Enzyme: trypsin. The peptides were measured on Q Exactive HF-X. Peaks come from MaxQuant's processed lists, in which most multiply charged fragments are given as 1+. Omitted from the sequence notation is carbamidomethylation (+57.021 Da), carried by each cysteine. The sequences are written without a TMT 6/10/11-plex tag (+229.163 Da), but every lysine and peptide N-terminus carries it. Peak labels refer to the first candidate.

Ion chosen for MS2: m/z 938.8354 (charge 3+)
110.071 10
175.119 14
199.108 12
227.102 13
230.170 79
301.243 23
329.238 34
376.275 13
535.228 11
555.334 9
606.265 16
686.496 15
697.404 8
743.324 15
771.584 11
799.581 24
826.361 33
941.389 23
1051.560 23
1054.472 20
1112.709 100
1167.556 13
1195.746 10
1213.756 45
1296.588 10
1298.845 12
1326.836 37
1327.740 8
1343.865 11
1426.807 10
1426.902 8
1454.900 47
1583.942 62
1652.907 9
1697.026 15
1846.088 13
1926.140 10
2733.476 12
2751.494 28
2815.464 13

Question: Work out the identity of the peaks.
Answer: b6+ 1112.71, whole tag 230.17, b10+ 1583.94, b9+ 1454.90, b7+ 1213.76, b8+ 1326.84, b1+ 329.24, y7-CH4SO+ 826.36, b3+ 799.58, a1+ 301.24, y8-CH4SO+ 941.39, y9-CH4SO+ 1054.47, y5+ 606.27, b11+ 1697.03, y6+ 743.32, b2+ 686.50, y1+ 175.12, y10-CH4SO+ 1167.56, a8+ 1298.85, internal PT 199.11, a3+ 771.58, y4+ 535.23, immonium H 110.07, b7-H2O+ 1195.75, a9+ 1426.90

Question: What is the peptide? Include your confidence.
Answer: VKLPTDTLQELLDM(+15.99)HAACER
Posterior probability: 0.99

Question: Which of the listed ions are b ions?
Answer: b1, b2, b3, b6, b7, b8, b9, b10 and b11.

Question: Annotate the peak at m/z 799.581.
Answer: The signal at m/z 799.581 corresponds to b3+, namely the first 3 residues (VKL), charge 1+.

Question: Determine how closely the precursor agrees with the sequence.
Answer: Referenced to the computed m/z of 938.8347, the error is +0.8 ppm.

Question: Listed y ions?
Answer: y1, y4, y5 and y6.